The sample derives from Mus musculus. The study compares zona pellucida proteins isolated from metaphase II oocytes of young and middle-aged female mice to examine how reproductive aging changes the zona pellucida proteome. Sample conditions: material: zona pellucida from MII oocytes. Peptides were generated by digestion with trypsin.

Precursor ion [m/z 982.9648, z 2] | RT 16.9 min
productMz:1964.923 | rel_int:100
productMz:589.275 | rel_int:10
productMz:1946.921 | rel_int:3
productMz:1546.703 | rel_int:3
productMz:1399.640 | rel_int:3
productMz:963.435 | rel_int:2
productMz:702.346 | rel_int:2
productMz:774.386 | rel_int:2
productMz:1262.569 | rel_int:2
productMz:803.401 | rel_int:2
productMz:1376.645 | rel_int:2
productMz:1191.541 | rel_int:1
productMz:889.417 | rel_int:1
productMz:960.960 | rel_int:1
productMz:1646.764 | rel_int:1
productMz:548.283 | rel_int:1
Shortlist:
* (cam)-LFTFHADIC(cam)TLPDTEK	fair
Precursor neutral mass: 1963.915 Da
Peak labels:
productMz:1964.923 | rel_int:100 | annotation:precursor
productMz:589.275 | rel_int:10 | annotation:y5
productMz:1946.921 | rel_int:3 | annotation:?
productMz:1546.703 | rel_int:3 | annotation:y13
productMz:1399.640 | rel_int:3 | annotation:y12
productMz:963.435 | rel_int:2 | annotation:y8
productMz:702.346 | rel_int:2 | annotation:y6
productMz:774.386 | rel_int:2 | annotation:b6
productMz:1262.569 | rel_int:2 | annotation:y11
productMz:803.401 | rel_int:2 | annotation:y7
productMz:1376.645 | rel_int:2 | annotation:b11
productMz:1191.541 | rel_int:1 | annotation:y10
productMz:889.417 | rel_int:1 | annotation:b7
productMz:960.960 | rel_int:1 | annotation:?
productMz:1646.764 | rel_int:1 | annotation:?
productMz:548.283 | rel_int:1 | annotation:b4-H2O